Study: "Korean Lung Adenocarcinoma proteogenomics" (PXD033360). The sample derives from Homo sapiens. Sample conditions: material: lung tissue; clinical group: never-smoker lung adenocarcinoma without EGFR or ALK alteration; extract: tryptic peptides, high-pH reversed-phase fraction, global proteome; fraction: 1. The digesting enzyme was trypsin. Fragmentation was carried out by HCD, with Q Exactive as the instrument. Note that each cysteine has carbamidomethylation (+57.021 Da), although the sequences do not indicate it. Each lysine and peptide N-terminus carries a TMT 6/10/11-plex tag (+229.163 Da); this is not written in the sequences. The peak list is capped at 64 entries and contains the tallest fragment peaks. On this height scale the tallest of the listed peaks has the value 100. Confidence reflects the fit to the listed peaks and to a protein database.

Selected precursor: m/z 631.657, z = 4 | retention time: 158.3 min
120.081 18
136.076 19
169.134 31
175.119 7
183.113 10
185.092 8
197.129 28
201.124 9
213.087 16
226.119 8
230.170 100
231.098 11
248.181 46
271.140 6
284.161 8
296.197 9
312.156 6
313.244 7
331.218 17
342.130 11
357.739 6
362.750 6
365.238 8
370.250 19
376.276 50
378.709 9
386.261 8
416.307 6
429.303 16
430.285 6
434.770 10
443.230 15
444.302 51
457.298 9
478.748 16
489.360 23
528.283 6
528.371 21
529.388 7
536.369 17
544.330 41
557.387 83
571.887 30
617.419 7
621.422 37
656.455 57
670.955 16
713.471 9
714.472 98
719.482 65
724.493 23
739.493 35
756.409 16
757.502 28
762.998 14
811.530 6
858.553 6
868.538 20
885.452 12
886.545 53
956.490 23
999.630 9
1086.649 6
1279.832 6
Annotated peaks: 376.276 -> y1 +K, 489.360 -> y2 +I, 617.419 -> y3 +Q, 714.472 -> y4 +P, 357.739 -> y4^2+, 536.369 -> y5^2+ +K, 571.887 -> y6^2+ +A, 621.422 -> y7^2+ +V, 670.955 -> y8^2+ +V, 719.482 -> y9^2+ +P, 762.998 -> y10^2+ +S, 331.218 -> b1 +T, 444.302 -> b2 +I, 557.387 -> b3 +I, 656.455 -> b4 +V, 757.502 -> b5 +T, 886.545 -> b6 +E, 999.630 -> b7 +L, 739.493 -> b5-18, 868.538 -> b6-18, 416.307 -> a2, 529.388 -> a3, 858.553 -> a6, 169.134 -> int(PV-28), 183.113 -> int(VT-18), 185.092 -> int(SP), 197.129 -> int(PV), 201.124 -> int(VT), 213.087 -> int(TE-18), 226.119 -> int(PQ), 231.098 -> int(TE), 284.161 -> int(SPV), 296.197 -> int(PVV), 429.303 -> int(AK), 528.371 -> int(VAK), 724.493 -> int(PVVAK), 230.170 -> whole tag
Assignment: TIIVTELSPVVAKPQIK (almost certain)
PTMs: only the fixed ones
Calculated monoisotopic mass: 2522.6020 Da
Cleavages seen: 16 of 16
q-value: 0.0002
Source protein: Cell adhesion molecule CEACAM1 (CEACAM1, P13688)
Species: Homo sapiens
Neutral mass: 2522.599 Da
Order not shown by the fragments: none